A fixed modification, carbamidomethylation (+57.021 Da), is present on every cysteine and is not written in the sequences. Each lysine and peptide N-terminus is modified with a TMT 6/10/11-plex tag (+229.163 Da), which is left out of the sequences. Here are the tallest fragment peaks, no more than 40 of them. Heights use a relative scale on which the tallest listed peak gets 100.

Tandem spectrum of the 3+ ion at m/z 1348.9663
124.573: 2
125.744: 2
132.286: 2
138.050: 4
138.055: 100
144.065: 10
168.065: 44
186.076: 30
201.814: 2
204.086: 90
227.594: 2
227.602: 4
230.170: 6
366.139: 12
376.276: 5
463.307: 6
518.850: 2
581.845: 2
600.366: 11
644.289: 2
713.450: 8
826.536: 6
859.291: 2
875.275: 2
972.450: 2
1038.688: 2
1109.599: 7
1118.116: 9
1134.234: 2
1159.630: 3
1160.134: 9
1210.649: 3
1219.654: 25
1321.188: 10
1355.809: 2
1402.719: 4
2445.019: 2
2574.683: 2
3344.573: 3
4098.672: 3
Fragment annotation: 376.276 [y1] | 463.307 [y2] | 600.366 [y3] | 713.450 [y4] | 826.536 [y5] | 1038.688 [y7] | 1355.809 [y10] | 138.055 [ox HexNAc fragment] | 144.065 [ox HexNAc fragment] | 168.065 [ox HexNAc-2H2O] | 186.076 [ox HexNAc-H2O] | 204.086 [ox HexNAc] | 366.139 [ox HexHexNAc] | 1118.116 [Y0++] | 1219.654 [Y1++] | 1321.188 [Y2++] | 230.170 [cleaved tag]
Match: FTCNQTTDVIIIHSK, glycosylated (about 1810 Da of glycan, composition uncertain) (90%)
Observed mass: 4043.877 Da

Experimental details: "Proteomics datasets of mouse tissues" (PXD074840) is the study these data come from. Species: Mus musculus. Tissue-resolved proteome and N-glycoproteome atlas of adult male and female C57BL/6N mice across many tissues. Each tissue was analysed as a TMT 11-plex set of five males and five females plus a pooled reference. Recorded for this sample: strain: C57BL/6N; sex: male and female mixed in TMT set. Digestion was done with trypsin. Mass spectrometer Orbitrap Exploris 240, fragmentation HCD.